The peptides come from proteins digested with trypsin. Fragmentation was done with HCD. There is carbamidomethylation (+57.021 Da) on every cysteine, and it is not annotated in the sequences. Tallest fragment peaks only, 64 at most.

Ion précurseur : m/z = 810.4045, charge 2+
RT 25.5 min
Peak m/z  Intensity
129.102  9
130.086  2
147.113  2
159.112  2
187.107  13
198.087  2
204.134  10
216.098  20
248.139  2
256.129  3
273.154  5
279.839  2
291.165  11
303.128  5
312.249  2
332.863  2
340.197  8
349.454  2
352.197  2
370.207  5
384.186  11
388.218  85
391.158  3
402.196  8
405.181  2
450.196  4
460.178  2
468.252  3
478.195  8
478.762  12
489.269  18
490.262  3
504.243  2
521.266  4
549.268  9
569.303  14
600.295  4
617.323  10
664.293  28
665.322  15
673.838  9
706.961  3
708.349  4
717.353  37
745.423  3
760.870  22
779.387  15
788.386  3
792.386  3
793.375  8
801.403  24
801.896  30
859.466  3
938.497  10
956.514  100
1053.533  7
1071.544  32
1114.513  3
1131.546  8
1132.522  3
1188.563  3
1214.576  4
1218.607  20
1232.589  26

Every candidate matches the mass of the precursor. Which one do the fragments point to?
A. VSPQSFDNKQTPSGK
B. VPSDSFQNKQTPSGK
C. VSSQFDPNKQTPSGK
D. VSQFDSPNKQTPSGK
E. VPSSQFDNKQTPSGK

C

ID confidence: very high
Annotated peaks: {"y1-H2O+": 129.102, "y1-NH3+": 130.086, "y1+": 147.113, "a2+": 159.112, "b2+": 187.107, "int. SQ-H2O": 198.087, "y2+": 204.134, "int. SQ": 216.098, "b3-H2O+": 256.129, "y3-H2O+": 273.154, "y3+": 291.165, "int. SSQ": 303.128, "int. PNK": 340.197, "y4-H2O+": 370.207, "b4-H2O+": 384.186, "y4+": 388.218, "int. QFD": 391.158, "b4+": 402.196, "int. SSQF": 450.196, "int. PNKQ": 468.252, "int. SQFD": 478.195, "y9++": 478.762, "y5+": 489.269, "b5+": 549.268, "int. PNKQT": 569.303, "y6-NH3+": 600.295, "y6+": 617.323, "b6+": 664.293, "b12++": 665.322, "y12++": 673.838, "y13-H2O++": 708.349, "y13++": 717.353, "y7+": 745.423, "y14++": 760.870, "parent-H2O++": 801.403, "parent-NH3++": 801.896, "y8+": 859.466, "y9-H2O+": 938.497, "y9+": 956.514, "y10-H2O+": 1053.533, "y10+": 1071.544, "b10-NH3+": 1114.513, "b10+": 1131.546, "b11-H2O+": 1214.576, "y11+": 1218.607, "b11+": 1232.589}